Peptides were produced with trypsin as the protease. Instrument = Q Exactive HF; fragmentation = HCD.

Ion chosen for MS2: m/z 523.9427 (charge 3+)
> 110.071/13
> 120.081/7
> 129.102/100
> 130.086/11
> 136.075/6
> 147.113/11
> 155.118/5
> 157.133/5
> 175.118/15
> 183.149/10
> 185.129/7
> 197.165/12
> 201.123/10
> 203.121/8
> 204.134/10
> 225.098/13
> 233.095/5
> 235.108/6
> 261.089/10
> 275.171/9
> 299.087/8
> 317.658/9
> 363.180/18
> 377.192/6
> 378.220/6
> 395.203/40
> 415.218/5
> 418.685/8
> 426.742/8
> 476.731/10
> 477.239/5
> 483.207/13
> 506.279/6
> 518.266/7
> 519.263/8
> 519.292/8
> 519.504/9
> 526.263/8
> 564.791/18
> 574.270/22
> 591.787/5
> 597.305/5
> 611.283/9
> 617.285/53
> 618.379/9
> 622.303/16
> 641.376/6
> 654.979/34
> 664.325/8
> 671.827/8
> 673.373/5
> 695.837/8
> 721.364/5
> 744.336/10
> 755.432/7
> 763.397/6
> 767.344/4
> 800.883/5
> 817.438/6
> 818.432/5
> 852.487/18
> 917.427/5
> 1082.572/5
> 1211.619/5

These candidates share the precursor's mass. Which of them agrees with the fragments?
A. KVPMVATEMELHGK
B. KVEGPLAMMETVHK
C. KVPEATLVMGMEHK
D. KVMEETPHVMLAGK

Best fit: D
The matched b and y ions number 4 for A, 3 for B, 3 for C and 16 for D.

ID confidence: almost certain
Peak labels: 147.113 [y1+ +K]; 204.134 [y2+ +G]; 275.171 [y3+ +A]; 519.292 [y5+ +ML]; 755.432 [y7+ +HV]; 378.220 [y7++]; 852.487 [y8+ +P]; 426.742 [y8++]; 1082.572 [y10+ +ET]; 1211.619 [y11+ +E]; 671.827 [y12++ +M]; 721.364 [y13++ +V]; 617.285 [b5+]; 476.731 [b8++ +TPH]; 526.263 [b9++ +V]; 591.787 [b10++ +M]; 129.102 [y1-H2O+]; 130.086 [y1-NH3+]; 597.305 [y11-H2O++]; 518.266 [prec-NH3+++]; 110.071 [Imm-H]